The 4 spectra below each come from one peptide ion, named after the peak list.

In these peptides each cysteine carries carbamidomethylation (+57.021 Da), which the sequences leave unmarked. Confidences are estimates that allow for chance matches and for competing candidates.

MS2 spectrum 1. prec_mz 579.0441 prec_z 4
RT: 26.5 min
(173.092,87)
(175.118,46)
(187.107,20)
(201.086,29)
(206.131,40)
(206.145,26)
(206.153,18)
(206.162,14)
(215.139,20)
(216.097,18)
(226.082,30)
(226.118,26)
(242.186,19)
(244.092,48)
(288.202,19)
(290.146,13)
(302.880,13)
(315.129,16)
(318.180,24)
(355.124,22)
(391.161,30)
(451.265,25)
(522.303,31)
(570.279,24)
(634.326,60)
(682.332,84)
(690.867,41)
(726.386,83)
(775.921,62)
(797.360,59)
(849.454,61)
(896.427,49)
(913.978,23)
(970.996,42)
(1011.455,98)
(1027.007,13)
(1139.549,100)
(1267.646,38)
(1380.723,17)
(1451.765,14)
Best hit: ATAENEFVALKKDVDCAYLR (99%)
Formula: C101H161N27O33S
Calculated monoisotopic mass: 2312.1471 Da
Precursor error: +0.1 ppm
Peaks accounted for: 173.092: b2, 175.118: y1, 201.086: int. AE, 216.097: int. EN-CO, 226.082: int. EN-H2O, 226.118: b3-H2O, 242.186: int. LK, 244.092: int. EN, 288.202: y2, 315.129: int. AEN, 318.180: int. FVA, 391.161: int. NEF, 451.265: y3, 522.303: y4, 570.279: y9 2+, 634.326: y10 2+, 682.332: y5, 690.867: y11 2+, 726.386: y12 2+, 775.921: y13 2+, 797.360: y6, 849.454: y14 2+, 896.427: y7, 913.978: y15 2+, 970.996: y16 2+, 1011.455: y8, 1027.007: y17-NH3 2+, 1139.549: y9, 1267.646: y10, 1380.723: y11, 1451.765: y12

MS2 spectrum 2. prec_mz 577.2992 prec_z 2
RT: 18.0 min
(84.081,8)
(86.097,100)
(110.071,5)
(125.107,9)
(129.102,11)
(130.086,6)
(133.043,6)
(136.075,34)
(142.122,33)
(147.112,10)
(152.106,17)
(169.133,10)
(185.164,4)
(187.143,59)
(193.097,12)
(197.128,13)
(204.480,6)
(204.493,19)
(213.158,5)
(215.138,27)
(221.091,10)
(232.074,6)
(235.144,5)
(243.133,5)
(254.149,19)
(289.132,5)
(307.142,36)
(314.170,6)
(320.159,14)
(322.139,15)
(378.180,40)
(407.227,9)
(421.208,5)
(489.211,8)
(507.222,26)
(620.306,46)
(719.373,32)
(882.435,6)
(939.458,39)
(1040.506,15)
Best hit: LTGYVLEACK (99%)
Formula: C51H84N12O16S
Calculated monoisotopic mass: 1152.5849 Da
Precursor error: -0.9 ppm
Species: Mus musculus
Peaks accounted for: 84.081: imm K-NH3, 86.097: imm L/I, 129.102: y1-H2O, 130.086: y1-NH3, 133.043: imm C(cam), 136.075: imm Y, 147.112: y1, 185.164: int. VL-CO, 187.143: a2, 193.097: int. GY-CO, 197.128: b2-H2O, 213.158: int. VL, 215.138: b2, 221.091: int. GY, 232.074: int. AC, 243.133: int. LE, 254.149: b3-H2O, 289.132: y2-H2O, 307.142: y2, 314.170: int. LEA, 320.159: int. GYV, 322.139: int. TGY, 378.180: y3, 421.208: int. TGYV, 489.211: y4-H2O, 507.222: y4, 620.306: y5, 719.373: y6, 882.435: y7, 939.458: y8, 1040.506: y9

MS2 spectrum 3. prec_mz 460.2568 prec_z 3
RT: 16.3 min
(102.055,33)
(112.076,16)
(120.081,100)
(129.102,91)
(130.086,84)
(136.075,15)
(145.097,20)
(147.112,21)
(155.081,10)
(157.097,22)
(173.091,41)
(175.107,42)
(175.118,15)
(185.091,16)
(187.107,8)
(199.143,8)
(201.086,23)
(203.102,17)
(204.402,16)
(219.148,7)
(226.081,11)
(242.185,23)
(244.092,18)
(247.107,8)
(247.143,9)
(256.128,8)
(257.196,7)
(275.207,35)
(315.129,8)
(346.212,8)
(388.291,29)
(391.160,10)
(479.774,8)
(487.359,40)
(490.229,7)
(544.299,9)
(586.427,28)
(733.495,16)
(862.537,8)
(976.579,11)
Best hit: TTAENEFVVLKK (99%)
Formula: C62H103N15O20
Calculated monoisotopic mass: 1377.7504 Da
Precursor error: -1.3 ppm
Species: Mus musculus
Peaks accounted for: 102.055: imm E, 120.081: imm F, 129.102: y1-H2O, 130.086: y1-NH3, 145.097: int. TA-CO, 147.112: y1, 155.081: int. TA-H2O, 173.091: int. TA, 175.107: a2, 185.091: b2-H2O, 199.143: int. VV, 201.086: int. AE, 203.102: b2, 219.148: int. FV-CO, 226.081: int. EN-H2O, 242.185: int. LK, 244.092: int. EN, 247.143: int. FV, 256.128: b3-H2O, 257.196: y2-H2O, 275.207: y2, 315.129: int. AEN, 346.212: int. FVV, 388.291: y3, 391.160: int. NEF, 487.359: y4, 490.229: int. NEFV, 586.427: y5, 733.495: y6, 862.537: y7, 976.579: y8

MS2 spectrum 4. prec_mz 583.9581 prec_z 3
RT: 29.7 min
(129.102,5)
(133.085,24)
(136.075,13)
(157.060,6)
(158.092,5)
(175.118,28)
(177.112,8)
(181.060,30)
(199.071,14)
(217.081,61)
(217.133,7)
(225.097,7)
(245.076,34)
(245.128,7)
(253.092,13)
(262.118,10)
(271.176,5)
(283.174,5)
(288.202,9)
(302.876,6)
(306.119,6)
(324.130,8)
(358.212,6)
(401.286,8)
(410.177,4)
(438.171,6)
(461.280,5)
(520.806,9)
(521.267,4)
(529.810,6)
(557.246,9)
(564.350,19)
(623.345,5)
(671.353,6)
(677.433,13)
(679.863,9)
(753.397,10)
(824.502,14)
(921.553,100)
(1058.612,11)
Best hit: DEFNADHPFIYIIR (99%)
Formula: C82H116N20O23
Calculated monoisotopic mass: 1748.8522 Da
Precursor error: +0.1 ppm
Species: Mus musculus
Peaks accounted for: 136.075: imm Y, 158.092: y1-NH3, 175.118: y1, 217.081: a2, 217.133: int. PF-CO, 225.097: int. DH-CO, 245.076: b2, 245.128: int. PF, 253.092: int. DH, 262.118: int. FN, 271.176: y2-NH3, 288.202: y2, 324.130: int. ADH, 358.212: int. PFI, 401.286: y3, 438.171: int. NADH, 461.280: y7 2+, 529.810: y8 2+, 564.350: y4, 671.353: y11-NH3 2+, 677.433: y5, 679.863: y11 2+, 753.397: y12 2+, 824.502: y6, 921.553: y7, 1058.612: y8

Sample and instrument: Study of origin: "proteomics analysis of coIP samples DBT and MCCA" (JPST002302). Organism of origin: Mus musculus. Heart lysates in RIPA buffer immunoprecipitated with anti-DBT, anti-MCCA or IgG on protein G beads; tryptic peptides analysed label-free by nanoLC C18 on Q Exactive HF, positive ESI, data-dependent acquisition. Proteins were digested with trypsin. Fragmentation was done with HCD.